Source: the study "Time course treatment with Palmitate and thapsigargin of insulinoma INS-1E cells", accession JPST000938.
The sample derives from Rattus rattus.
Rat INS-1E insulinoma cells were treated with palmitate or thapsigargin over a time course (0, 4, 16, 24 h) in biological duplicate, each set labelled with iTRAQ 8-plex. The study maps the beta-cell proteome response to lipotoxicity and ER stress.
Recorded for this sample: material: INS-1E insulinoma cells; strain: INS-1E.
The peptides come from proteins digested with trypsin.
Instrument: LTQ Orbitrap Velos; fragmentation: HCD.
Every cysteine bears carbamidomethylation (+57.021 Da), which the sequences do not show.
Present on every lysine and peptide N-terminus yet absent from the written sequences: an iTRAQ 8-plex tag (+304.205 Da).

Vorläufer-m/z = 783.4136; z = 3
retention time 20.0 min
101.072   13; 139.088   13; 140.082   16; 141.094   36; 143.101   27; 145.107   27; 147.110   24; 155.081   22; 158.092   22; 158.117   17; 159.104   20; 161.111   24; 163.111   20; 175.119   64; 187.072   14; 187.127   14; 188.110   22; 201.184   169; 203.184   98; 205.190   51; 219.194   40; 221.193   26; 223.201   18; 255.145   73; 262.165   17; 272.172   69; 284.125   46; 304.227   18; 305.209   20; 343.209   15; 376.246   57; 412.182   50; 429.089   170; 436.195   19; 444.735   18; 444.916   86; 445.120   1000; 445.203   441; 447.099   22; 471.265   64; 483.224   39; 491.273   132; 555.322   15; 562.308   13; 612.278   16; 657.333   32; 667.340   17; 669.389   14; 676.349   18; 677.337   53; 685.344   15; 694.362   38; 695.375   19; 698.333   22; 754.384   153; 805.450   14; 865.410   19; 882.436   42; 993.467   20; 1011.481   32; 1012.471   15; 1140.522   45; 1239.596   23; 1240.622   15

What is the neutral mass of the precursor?
Neutral mass = 3 × (m/z − 1.00728) = 2347.219 Da.

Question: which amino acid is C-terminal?
The residue is arginine (R).

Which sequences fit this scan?
ADGEKVEEQPGEQAPR
Confidence: 0.99

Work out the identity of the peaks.
  754.384 y7
  491.273 b2
  255.145 y2-17
  272.172 y2
  175.119 y1
  471.265 y4
  376.246 b1
  677.337 b4
  412.182 EQPG internal
  284.125 PGE internal
  1140.522 y10
  882.436 y8
  483.224 PGEQA internal
  657.333 y6
  1011.481 y9
  1239.596 y11
  158.092 y1-17
  305.209 tag ion
  993.467 y9-18
  865.410 y8-17
  343.209 y3
  1012.471 y9 isotope
  555.322 b5^2+
  669.389 b7^2+
  101.072 imm Q

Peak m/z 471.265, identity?
m/z 471.265 represents y4, namely the last 4 residues (QAPR), charge 1+.

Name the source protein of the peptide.
Hepatoma-derived growth factor-related protein 2 (Hdgfl2, Q925G1, Rattus norvegicus), residues 567 to 582; it is shared, with other genes numbering 1.

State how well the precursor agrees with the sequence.
We calculate m/z 783.4149, so the error is -1.7 ppm.

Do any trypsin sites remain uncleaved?
1: after K5.